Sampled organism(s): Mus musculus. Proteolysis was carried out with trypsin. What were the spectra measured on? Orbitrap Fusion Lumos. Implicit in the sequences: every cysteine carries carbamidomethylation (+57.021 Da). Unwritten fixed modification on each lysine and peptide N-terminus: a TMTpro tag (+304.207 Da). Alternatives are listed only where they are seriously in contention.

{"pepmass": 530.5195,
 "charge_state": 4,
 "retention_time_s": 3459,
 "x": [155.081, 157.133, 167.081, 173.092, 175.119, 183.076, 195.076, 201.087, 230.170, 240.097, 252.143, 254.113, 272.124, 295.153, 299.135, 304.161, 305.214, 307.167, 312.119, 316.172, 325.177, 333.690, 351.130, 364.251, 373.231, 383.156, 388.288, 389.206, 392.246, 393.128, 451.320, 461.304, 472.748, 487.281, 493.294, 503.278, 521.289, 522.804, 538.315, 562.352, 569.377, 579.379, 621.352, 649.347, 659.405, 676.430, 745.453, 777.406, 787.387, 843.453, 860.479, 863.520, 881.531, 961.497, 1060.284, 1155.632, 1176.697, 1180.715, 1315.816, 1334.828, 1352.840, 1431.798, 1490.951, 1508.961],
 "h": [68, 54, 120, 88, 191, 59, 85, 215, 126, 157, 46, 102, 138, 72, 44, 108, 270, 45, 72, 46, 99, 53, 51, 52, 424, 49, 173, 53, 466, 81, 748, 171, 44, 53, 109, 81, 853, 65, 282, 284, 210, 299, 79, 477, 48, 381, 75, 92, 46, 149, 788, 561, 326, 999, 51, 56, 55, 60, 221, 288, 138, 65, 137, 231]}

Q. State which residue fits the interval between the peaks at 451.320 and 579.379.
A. Between the peaks lies a gap of 128.059, matching glutamine (Q), for which the residue mass is 128.059.

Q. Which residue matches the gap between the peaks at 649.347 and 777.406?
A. A residue mass of 128.059, that of glutamine (Q), matches the observed gap of 128.059.

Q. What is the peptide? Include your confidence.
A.
1. SEQQAEALDS(+79.97)PQK (confidence 0.99)

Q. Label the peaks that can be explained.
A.
| m/z | ion |
|---|---|
| 173.092 | internal AE-28 |
| 183.076 | internal AE-18 |
| 201.087 | internal AE |
| 254.113 | internal AEA-18 |
| 272.124 | internal AEA |
| 305.214 | intact tag |
| 364.251 | a(1) |
| 373.231 | y(4)-98^2 |
| 392.246 | b(1) |
| 451.320 | y(1) |
| 487.281 | y(6)-98^2 |
| 493.294 | a(2) |
| 503.278 | b(2)-18 |
| 521.289 | b(2) |
| 522.804 | y(7)-98^2 |
| 562.352 | y(2)-17 |
| 579.379 | y(2) |
| 621.352 | a(3) |
| 649.347 | b(3) |
| 659.405 | y(3)-17 |
| 676.430 | y(3) |
| 745.453 | y(4)-98 |
| 777.406 | b(4) |
| 860.479 | y(5)-98 |

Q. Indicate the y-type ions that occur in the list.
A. y1, y2 and y3.

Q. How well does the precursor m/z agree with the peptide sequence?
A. The computed m/z is 530.5196; the error is therefore -0.1 ppm.

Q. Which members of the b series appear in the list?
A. b1, b2, b3 and b4.